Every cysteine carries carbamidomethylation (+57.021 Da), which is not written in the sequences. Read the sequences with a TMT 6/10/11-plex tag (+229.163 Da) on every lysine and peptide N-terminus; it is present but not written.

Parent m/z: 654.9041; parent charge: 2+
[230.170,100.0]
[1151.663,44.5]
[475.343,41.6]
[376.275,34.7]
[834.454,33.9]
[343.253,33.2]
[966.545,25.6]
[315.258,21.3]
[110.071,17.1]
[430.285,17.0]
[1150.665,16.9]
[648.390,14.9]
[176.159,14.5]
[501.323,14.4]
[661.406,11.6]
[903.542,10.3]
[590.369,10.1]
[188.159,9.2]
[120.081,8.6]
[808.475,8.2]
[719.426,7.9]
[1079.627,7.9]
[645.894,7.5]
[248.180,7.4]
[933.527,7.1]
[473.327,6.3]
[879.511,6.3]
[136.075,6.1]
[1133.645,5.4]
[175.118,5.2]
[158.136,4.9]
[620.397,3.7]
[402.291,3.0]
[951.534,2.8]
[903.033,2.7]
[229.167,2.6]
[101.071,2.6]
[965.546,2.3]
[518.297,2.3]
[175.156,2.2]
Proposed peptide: LSAFADVK, 90%
PTMs: only the fixed ones | Formula: C55[13C]8H103N11[15N]2O16 | Calculated monoisotopic mass: 1307.7855 Da | Precursor mass error: +6.2 ppm | Matched intensity: 71% | Backbone bonds with an ion: 7 of 7 | Protein's organism: Nematostella vectensis | Precursor neutral mass: 1307.794 Da | Residues the ladder does not order: none
Marked peaks: y1 376.275; y2 475.343; y3 590.369; y4 661.406; y5 808.475; y6 879.511; y7 966.545; b1 343.253; b2 430.285; b3 501.323; b4 648.390; b5 719.426; b6 834.454; b7 933.527; a1 315.258; a2 402.291; a3 473.327; a4 620.397; precursor-18^2 645.894; F immonium 120.081; cleaved tag 230.170

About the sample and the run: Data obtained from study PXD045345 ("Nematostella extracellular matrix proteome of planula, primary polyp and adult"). Sample species: Nematostella vectensis. Experimental condition: material: decellularized mesoglea (extracellular matrix). Proteins were cut into peptides with trypsin. The peptides were measured on Q Exactive.